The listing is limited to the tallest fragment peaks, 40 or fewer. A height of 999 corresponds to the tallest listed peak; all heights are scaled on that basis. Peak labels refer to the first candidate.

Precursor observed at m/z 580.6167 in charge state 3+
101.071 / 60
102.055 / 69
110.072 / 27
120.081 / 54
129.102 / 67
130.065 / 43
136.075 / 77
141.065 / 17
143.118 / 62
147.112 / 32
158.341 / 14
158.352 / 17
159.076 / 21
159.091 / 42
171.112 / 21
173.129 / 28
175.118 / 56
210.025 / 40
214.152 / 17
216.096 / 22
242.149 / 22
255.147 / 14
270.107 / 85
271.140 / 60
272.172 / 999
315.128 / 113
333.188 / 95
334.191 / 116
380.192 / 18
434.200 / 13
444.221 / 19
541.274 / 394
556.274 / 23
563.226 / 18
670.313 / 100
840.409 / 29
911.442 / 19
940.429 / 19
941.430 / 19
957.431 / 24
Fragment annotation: 175.118 y1+; 272.172 y2+; 444.221 y4+; 541.274 y5+; 271.140 y5++; 670.313 y6+; 840.409 y8+; 911.442 y9+; 315.128 b3+; 556.274 b5+; 957.431 b9+; 255.147 y2-NH3+; 940.429 b9-NH3+; 159.076 a2+; 143.118 GI-CO internal; 171.112 GI internal; 214.152 QI-CO internal; 216.096 SAG internal; 242.149 QI internal; 270.107 PGD internal; 101.071 imm Q; 102.055 imm E; 159.091 imm W; 941.430 b9-NH3+ isotope
Putative peptide: ADQIQWSAGIEPGDPR
Match confidence: 99%
Modifications: none; Precursor mass error: +0.5 ppm; Backbone bonds with an ion: 10 of 15; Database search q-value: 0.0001; Source protein: Isocitrate lyase (aceA, P0A9G6); Organism: Escherichia coli; Measured neutral mass: 1738.828 Da; Stretches of unproven order: A1-Q3, I4-Q5, W6-S7, G13-D14

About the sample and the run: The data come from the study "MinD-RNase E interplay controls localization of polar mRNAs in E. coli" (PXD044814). Species: Escherichia coli. Sample details: strain: chi1488 (minicell-producing); material: minicells (cell poles); extract: anti-GFP pull-down of MS2-GFP-bound RNA, on-bead tryptic digest. enzyme=trypsin. MS used: Q Exactive Plus. Charge deconvolution was applied to those fragments whose charge was readable.